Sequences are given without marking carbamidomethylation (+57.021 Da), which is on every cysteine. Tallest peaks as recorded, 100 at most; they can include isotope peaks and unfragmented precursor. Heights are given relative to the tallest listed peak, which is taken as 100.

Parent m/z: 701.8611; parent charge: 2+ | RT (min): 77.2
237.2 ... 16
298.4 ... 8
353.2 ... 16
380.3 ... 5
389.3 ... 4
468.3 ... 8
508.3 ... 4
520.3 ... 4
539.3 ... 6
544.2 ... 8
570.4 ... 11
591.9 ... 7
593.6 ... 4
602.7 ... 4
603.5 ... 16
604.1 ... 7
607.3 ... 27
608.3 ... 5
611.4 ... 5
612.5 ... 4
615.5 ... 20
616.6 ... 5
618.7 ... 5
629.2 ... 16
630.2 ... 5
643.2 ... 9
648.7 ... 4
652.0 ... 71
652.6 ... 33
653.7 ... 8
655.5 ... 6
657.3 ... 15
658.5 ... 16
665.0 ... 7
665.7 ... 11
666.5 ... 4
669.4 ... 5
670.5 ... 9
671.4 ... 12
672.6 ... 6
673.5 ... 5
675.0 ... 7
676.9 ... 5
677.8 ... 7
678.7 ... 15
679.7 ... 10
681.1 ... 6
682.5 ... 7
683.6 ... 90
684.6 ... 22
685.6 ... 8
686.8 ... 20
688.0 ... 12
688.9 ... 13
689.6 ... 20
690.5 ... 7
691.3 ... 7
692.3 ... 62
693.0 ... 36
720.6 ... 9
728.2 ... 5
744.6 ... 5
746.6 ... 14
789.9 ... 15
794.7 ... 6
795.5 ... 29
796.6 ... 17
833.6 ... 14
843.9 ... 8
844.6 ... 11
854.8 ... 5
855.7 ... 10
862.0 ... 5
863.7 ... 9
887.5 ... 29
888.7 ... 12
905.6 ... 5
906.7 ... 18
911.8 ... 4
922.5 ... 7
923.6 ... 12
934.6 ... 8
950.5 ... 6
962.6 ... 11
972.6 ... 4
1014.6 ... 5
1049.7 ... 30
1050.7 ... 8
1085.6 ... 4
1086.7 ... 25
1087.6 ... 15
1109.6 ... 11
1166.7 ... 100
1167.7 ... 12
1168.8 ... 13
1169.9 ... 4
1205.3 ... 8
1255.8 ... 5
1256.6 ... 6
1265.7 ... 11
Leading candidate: HVGFELLSMGNAK 99%
Modifications: none; Precursor mass error: +0.1 ppm; Bonds covered: 10 of 12; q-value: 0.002; Protein match: Signal recognition particle subunit SRP72 (SRP72, P38688); Location: 467-479; Species: Saccharomyces cerevisiae; Residues the ladder does not order: G10-A12
Peaks accounted for:
389.3	y(4)+
520.3	y(5)+
607.3	y(6)+
720.6	y(7)+
833.6	y(8)+
962.6	y(9)+
1109.6	y(10)+
1166.7	y(11)+
1265.7	y(12)+
237.2	b(2)+
570.4	b(5)+
683.6	b(6)+
1014.6	b(9)+
1256.6	b(12)+
608.3	y(6)+ 13C
684.6	b(6)+ 13C
1167.7	y(11)+ 13C

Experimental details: Derived from Saccharomyces cerevisiae. Recorded for this sample: run type: fraction series; material: daughter cells; time: one synchronized cell cycle from virgin G1 cells; fraction: 13. The sample was digested using trypsin. MS/MS acquired on LTQ Orbitrap. Fragment tolerance: 0.5 m/z.